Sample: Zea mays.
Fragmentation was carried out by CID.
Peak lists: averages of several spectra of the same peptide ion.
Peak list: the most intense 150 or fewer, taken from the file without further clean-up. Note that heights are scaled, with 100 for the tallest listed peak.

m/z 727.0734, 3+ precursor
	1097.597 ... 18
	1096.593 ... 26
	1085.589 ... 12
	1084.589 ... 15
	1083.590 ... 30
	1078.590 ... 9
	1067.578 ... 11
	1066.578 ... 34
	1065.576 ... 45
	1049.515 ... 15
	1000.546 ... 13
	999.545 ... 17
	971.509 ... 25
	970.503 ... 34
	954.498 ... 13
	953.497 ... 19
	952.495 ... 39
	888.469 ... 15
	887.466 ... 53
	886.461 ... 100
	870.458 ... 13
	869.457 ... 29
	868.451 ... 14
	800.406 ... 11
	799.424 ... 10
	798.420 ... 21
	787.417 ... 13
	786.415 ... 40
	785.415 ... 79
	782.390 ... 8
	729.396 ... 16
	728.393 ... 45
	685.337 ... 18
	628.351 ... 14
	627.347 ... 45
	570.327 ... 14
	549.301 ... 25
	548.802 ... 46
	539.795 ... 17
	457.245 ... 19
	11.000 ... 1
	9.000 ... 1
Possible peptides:
- AVFMVHLATIPITGTGINPAR (prob. 0.99)
Monoisotopic mass: 2178.1983 Da
Order not shown by the fragments: A1-H6, G14-T15, N18-R21
Fragment ions: 457.245 is y4, 539.795 is y11-H2O^2+, 548.802 is y11^2+, 549.301 is y11^2+ isotope, 570.327 is y5, 627.347 is y6, 628.351 is y6 isotope, 685.337 is b6, 785.415 is y8, 786.415 is y8 isotope, 787.417 is y8 2nd isotope, 798.420 is b7, 799.424 is b7 isotope, 868.451 is y9-H2O, 869.457 is b8, 870.458 is b8 isotope, 886.461 is y9, 887.466 is y9 isotope, 888.469 is y9 2nd isotope, 952.495 is b9-H2O, 953.497 is b9-H2O isotope, 954.498 is b9-H2O 2nd isotope, 970.503 is b9, 971.509 is b9 isotope, 999.545 is y10, 1000.546 is y10 isotope, 1065.576 is b10-H2O, 1066.578 is b10-H2O isotope, 1067.578 is b10-H2O 2nd isotope, 1078.590 is y11-H2O, 1083.590 is b10, 1084.589 is b10 isotope, 1085.589 is b10 2nd isotope, 1096.593 is y11, 1097.597 is y11 isotope